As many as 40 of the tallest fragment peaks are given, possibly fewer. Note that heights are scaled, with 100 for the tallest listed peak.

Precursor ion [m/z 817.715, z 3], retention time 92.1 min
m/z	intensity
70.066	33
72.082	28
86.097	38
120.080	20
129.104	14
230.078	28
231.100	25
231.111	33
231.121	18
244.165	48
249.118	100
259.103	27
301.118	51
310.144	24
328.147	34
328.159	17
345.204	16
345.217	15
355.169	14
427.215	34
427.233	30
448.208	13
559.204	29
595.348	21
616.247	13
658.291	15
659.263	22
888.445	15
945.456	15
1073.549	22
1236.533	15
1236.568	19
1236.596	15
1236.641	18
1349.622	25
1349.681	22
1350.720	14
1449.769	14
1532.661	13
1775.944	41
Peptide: EFADNVPTEVLYEWYHLTPK
Confidence: very likely
Formula: C116H163N25O34 | Matched intensity: 73% | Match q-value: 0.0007 | Organism: Limosilactobacillus reuteri | Observed mass: 2450.123 Da | Residues whose order the peaks leave open: E1-V6, P7-V10, E13-Y15, H16-L17, P19-K20
Explained peaks:
m/z 249.118: a2
m/z 301.118: internal ADN
m/z 244.165: y2
m/z 1775.944: y14
m/z 86.097: Imm-L/I
m/z 328.147: internal PTE
m/z 427.215: internal VPTE
m/z 70.066: Imm-P
m/z 559.204: b5-H2O
m/z 230.078: internal DN
m/z 72.082: Imm-V
m/z 259.103: b2-H2O
m/z 231.100: internal TE
m/z 310.144: internal PTE-H2O
m/z 659.263: b6-NH3
m/z 1073.549: y8
m/z 1349.681: y10
m/z 595.348: y5
m/z 120.080: Imm-F
m/z 345.217: y3
m/z 658.291: b6-H2O
m/z 888.445: y14++
m/z 1236.596: y9
m/z 129.104: y1-H2O
m/z 616.247: internal EWYH

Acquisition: Conditions of this sample: organism: Lactobacillus reuteri; strain: ATCC 23272; material: cell pellet; time: 60 h growth; medium: MRS broth, anaerobic. Digestion: trypsin. Instrument used: TripleTOF 5600.